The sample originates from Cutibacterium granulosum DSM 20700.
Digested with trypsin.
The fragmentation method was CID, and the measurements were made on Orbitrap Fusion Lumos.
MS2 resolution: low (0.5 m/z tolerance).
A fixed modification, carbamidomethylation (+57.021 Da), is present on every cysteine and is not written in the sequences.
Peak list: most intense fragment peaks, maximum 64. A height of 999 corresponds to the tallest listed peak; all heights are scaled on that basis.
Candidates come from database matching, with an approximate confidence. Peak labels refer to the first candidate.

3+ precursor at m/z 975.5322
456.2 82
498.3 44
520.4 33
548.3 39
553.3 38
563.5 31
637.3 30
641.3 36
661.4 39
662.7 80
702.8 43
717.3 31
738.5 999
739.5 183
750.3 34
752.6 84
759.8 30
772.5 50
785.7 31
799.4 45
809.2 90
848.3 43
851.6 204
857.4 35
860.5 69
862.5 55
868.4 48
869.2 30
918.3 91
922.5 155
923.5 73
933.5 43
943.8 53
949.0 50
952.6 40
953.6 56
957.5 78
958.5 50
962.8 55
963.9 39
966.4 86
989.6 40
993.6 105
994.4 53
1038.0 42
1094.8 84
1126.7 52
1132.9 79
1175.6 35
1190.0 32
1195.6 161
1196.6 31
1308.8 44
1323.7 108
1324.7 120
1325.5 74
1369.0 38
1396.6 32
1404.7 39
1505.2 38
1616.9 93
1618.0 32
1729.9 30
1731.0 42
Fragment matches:
456.2,y4
641.3,y6 +GK
738.5,y7 +P
851.6,y8 +I
922.5,y9 +A
993.6,y10 +A
1094.8,y11 +T
1195.6,y12 +T
1308.8,y13 +I
1132.9,y22++
548.3,b5
661.4,b6 +L
918.3,b8 +EQ
989.6,b9 +A
1404.7,b13
752.6,b14++ +V
1616.9,b15 +I
809.2,b15++
1729.9,b16 +I
966.4,b18++ +TT
772.5,b7-H2O
739.5,y7 isotope
923.5,y9 isotope
994.4,y10 isotope
1196.6,y12 isotope
1618.0,b15 isotope
Peptide call: AAELYLEQAGKDDVIITTAAIPGKPSPR 0.99
Modified residues: none
Chemical formula: C130H214N34O42
Mass error: +3.2 ppm
Share of listed intensity explained: 62%
Backbone bonds with an ion: 15 of 27
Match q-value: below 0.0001
Protein match: NAD(P) transhydrogenase subunit alpha (L860_08065, A0A9X5LT28)
Residues: 242-269